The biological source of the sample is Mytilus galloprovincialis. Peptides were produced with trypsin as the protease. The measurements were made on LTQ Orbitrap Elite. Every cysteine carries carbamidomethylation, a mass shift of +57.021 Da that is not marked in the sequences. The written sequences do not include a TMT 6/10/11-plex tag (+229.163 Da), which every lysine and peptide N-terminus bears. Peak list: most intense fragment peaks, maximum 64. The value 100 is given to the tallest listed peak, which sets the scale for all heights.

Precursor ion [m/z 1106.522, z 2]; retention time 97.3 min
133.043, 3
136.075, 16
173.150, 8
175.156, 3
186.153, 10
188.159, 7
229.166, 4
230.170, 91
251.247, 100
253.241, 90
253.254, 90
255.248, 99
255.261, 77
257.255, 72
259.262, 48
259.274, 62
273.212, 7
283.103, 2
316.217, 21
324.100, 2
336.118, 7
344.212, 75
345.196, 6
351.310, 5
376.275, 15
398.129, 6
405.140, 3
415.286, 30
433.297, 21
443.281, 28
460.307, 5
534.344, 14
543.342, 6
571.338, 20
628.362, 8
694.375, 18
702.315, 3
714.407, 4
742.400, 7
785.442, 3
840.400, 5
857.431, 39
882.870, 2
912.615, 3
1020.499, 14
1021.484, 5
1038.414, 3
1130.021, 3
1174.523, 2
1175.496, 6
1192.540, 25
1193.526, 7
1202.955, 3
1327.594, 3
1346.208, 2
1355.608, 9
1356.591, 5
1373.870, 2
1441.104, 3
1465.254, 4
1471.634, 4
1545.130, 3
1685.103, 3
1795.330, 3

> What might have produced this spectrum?
NVQGNDYGDYYCTGK
Chance of being right: 99%
Close rivals: none

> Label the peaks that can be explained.
Imm-C(cam) at 133.04, Imm-Y at 136.08, tag ion at 230.17, a1 at 316.22, int(DYG) at 336.12, b1 at 344.21, y1 at 376.28, a2 at 415.29, y2 at 433.30, b2 at 443.28, y3 at 534.34, a3 at 543.34, b3 at 571.34, b4 at 628.36, y4 at 694.38, a5 at 714.41, b5 at 742.40, b6-17 at 840.40, b6 at 857.43, b7 at 1020.50, b9-18 at 1174.52, b9 at 1192.54, b10 at 1355.61

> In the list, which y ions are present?
y1, y2, y3 and y4.